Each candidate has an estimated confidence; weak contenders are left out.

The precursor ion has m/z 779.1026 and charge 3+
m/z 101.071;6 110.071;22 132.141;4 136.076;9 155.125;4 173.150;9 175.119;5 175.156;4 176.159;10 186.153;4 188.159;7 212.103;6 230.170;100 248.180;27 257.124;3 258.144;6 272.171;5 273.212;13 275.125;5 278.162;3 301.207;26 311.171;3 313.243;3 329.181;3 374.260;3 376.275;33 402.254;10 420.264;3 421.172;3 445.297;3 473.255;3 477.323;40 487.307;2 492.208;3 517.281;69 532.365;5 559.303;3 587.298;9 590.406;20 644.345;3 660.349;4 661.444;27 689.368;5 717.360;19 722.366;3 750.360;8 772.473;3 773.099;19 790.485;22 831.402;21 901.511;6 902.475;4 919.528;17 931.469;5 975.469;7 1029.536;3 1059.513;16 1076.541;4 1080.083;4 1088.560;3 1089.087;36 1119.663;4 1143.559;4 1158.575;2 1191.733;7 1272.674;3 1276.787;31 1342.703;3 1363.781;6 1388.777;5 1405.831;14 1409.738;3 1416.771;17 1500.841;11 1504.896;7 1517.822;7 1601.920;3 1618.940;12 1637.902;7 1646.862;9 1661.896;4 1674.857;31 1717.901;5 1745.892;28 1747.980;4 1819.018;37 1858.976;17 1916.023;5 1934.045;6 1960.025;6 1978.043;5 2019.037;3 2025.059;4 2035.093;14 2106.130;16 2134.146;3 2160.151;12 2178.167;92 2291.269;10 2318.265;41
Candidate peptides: {"(tmt)-ATDAENVEK(tmt)EEAITK(tmt)": "99%"}
Mods: a TMT 6/10/11-plex tag on the N-terminus, a TMT 6/10/11-plex tag on K9 and a TMT 6/10/11-plex tag on K15; Calculated mass: 2334.2887 Da; Mass error: -1.2 ppm; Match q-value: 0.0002; From protein: Trigger factor (tig, P66934); Location: 281-295; Organism: Staphylococcus aureus; Neutral mass: 2334.286 Da; Residues the ladder does not order: none
Peak assignments: intact tag at 230.17; a1 at 273.21; b1 at 301.21; a2 at 374.26; y1 at 376.28; b2 at 402.25; y2 at 477.32; internal EK(tmt) at 487.31; b3 at 517.28; y3 at 590.41; y4 at 661.44; a5 at 689.37; b5 at 717.36; y5-H2O at 772.47; precursor-H2O 3+ at 773.10; y5 at 790.49; b6 at 831.40; y6-H2O at 901.51; y6 at 919.53; b8 at 1059.51; y7 at 1276.79; a9 at 1388.78; y8 at 1405.83; b9 at 1416.77; y9 at 1504.90; y10-NH3 at 1601.92; y10 at 1618.94; a11 at 1646.86; b11 at 1674.86; a12 at 1717.90; b12 at 1745.89; y11 at 1747.98; y12 at 1819.02; b13 at 1858.98; y13-H2O at 1916.02; y13 at 1934.05; b14 at 1960.03; y14 at 2035.09

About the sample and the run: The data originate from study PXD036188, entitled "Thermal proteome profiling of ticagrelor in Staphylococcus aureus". The sample derives from Staphylococcus aureus. Experimental condition: tmt mix: ticagrelor doses and temperatures (2D thermal proteome profiling). The digesting enzyme was trypsin. The instrument used was Q Exactive.